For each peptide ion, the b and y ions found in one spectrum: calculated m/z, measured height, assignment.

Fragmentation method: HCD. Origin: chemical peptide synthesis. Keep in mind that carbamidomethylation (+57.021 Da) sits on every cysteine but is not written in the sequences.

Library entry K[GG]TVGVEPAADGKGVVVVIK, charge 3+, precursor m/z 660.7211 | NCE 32
'147.11': 40 y_1
'260.20': 41 y_2
'344.19': 21 b_2
'359.27': 16 y_3
'443.26': 23 b_3
'449.81': 12 y_9 2+
'458.33': 8 y_4
'500.28': 8 b_4
'507.32': 6 y_10 2+
'542.84': 8 y_11 2+
'557.40': 9 y_5
'578.36': 4 y_12 2+
'599.35': 20 b_5
'626.88': 100 y_13 2+
'691.41': 13 y_14 2+
'712.38': 13 b_14 2+
'713.49': 38 y_7
'728.39': 42 b_6
'740.94': 7 y_15 2+
'761.91': 13 b_15 2+
'769.45': 47 y_16 2+
'811.45': 8 b_16 2+
'818.99': 38 y_17 2+
'825.45': 6 b_7
'860.98': 5 b_17 2+
'869.51': 15 y_18 2+
'896.48': 8 b_8
'898.61': 19 y_9
'967.52': 5 b_9
'1013.64': 19 y_10
'1082.55': 10 b_10
'1084.67': 12 y_11
'1155.71': 8 y_12
'1252.76': 47 y_13
'1381.80': 6 y_14

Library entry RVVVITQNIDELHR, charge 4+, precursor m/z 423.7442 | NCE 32
'156.59': 2 y_2 2+
'175.12': 26 y_1
'213.13': 2 y_3 2+
'256.18': 7 b_2
'312.18': 21 y_2
'334.73': 3 b_6 2+
'335.17': 4 y_5 2+
'355.25': 40 b_3
'391.71': 4 y_6 2+
'425.26': 15 y_3
'448.73': 4 y_7 2+
'454.31': 100 b_4
'512.76': 2 y_8 2+
'554.30': 22 y_4
'563.29': 3 y_9 2+
'567.40': 26 b_5
'668.45': 3 b_6
'669.33': 44 y_5
'782.42': 11 y_6
'896.46': 23 y_7
'1024.52': 1 y_8

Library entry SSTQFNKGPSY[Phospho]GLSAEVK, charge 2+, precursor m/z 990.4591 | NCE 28
'147.11': 22 y_1
'246.18': 48 y_2
'375.22': 14 y_3
'404.18': 11 b_4
'446.26': 16 y_4
'533.29': 24 y_5
'551.25': 21 b_5
'658.32': 4 y_12 2+
'665.29': 6 b_6
'667.77': 5 b_12 2+
'703.40': 20 y_7
'715.34': 12 y_13 2+
'788.87': 19 y_14 2+
'793.38': 16 b_7
'850.41': 22 b_8
'867.87': 12 b_16 2+
'903.43': 12 y_16 2+
'946.43': 6 y_8
'1034.49': 4 b_10
'1130.51': 37 y_10
'1187.53': 100 y_11
'1315.63': 15 y_12
'1429.67': 17 y_13
'1447.63': 13 b_13
'1734.74': 16 b_16